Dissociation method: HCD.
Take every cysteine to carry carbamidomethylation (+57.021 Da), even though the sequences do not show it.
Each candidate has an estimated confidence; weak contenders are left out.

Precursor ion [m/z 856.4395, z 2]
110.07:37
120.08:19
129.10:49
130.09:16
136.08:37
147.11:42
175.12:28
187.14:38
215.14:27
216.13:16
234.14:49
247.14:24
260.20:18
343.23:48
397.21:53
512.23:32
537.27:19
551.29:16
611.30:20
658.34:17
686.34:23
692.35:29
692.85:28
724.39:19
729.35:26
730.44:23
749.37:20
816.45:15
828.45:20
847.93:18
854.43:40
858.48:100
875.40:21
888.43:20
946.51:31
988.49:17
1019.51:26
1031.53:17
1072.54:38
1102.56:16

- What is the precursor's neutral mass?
  That works out to 1710.864 Da: (m/z − 1.00728) × 2.

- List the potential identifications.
  TLNTNHGHILVDYSK
Posterior probability: 0.99

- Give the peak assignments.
  y1	147.11
y2	234.14
y3	397.21
y4	512.23
y5	611.30
y6	724.39
y12++	692.35
y13++	749.37
b2	215.14
b8	875.40
b9	988.49
b10++	551.29
b12++	658.34
y1-H2O	129.10
y1-NH3	130.09
y2-H2O	216.13
a2	187.14
precursor-NH3++	847.93
imm. H	110.07
imm. Y	136.08

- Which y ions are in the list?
  y1, y2, y3, y4, y5, y6, y12 and y13.